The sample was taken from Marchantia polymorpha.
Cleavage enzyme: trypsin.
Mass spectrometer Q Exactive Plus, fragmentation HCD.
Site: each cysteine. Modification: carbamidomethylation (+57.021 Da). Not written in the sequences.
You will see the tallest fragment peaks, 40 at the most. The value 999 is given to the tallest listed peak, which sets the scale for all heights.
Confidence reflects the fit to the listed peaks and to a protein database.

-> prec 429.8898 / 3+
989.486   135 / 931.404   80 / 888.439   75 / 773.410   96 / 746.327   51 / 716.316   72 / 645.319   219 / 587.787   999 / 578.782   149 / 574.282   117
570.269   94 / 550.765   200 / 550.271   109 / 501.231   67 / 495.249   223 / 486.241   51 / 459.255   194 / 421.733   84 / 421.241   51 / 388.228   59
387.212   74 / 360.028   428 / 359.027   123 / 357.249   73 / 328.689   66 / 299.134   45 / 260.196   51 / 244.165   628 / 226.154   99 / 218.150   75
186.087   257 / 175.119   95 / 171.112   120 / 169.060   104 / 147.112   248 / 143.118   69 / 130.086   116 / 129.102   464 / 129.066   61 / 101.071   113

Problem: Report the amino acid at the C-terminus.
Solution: K, lysine.

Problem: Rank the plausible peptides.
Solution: IGQTDKADSQPK, 99%

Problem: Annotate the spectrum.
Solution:
- 101.071: imm(Q)
- 129.102: y1-H2O
- 130.086: y1-NH3
- 143.118: a2
- 147.112: y1
- 171.112: b2
- 186.087: int GQ
- 226.154: y2-H2O
- 244.165: y2
- 387.212: y7²⁺
- 459.255: y4
- 486.241: y9-H2O²⁺
- 495.249: y9²⁺
- 550.271: y10-H2O²⁺
- 550.765: y10-NH3²⁺
- 574.282: y5
- 578.782: y11-H2O²⁺
- 587.787: y11²⁺
- 645.319: y6
- 773.410: y7
- 888.439: y8
- 989.486: y9